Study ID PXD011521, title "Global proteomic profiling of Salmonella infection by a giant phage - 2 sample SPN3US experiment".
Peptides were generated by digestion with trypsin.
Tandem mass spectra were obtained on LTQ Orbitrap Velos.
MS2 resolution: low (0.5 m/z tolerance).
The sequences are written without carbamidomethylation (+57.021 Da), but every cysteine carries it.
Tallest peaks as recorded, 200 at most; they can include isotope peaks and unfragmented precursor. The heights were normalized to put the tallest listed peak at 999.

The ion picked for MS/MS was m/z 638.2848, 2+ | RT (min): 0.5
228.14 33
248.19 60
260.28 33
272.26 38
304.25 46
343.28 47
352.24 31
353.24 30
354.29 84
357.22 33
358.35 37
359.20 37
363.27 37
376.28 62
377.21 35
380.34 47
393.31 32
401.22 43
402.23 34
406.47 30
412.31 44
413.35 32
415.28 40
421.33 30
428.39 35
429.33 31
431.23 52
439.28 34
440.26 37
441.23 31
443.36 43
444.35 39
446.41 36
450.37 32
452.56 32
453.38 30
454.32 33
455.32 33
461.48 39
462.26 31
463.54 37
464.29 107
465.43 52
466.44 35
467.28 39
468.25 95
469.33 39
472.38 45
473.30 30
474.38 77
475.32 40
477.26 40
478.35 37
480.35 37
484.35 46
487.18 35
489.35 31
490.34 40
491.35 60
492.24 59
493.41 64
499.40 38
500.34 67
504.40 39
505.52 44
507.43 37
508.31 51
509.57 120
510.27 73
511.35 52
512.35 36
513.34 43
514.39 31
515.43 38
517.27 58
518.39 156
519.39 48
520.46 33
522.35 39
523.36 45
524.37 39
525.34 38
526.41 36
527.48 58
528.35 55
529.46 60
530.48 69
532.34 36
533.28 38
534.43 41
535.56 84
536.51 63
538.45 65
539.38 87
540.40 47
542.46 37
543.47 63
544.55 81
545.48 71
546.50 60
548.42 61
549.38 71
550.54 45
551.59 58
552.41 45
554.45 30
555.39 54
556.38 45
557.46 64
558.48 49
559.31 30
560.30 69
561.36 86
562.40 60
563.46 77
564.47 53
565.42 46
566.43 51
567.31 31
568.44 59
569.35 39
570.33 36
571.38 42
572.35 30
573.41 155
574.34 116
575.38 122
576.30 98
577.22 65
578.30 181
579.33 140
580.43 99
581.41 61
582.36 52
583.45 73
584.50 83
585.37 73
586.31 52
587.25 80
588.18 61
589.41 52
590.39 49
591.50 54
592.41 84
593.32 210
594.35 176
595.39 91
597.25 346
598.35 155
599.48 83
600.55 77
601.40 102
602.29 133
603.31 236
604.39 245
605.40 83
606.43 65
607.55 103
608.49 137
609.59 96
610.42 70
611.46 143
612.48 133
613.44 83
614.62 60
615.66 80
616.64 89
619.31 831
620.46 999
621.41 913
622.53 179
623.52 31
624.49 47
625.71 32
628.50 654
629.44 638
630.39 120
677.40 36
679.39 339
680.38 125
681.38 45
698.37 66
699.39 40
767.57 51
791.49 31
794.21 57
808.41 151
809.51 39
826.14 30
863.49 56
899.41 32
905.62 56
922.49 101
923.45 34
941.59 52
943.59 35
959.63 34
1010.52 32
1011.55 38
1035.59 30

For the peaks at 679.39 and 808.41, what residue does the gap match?
Delta = 129.02; match: glutamate (E) (residue mass 129.04).

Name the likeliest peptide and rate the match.
(-17.03)-QELNETNSETK, 99%

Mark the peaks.
248.19 (y2); 464.29 (y4); 578.30 (y5); 679.39 (y6); 808.41 (y7); 922.49 (y8); 518.39 (y9^2); 354.29 (b3); 468.25 (b4); 597.25 (b5); 698.37 (b6); 899.41 (b8); 561.36 (y5-NH3); 469.33 (b4 13C); 598.35 (b5 13C); 809.51 (y7 13C); 923.45 (y8 13C)

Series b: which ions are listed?
b3, b4, b5, b6 and b8.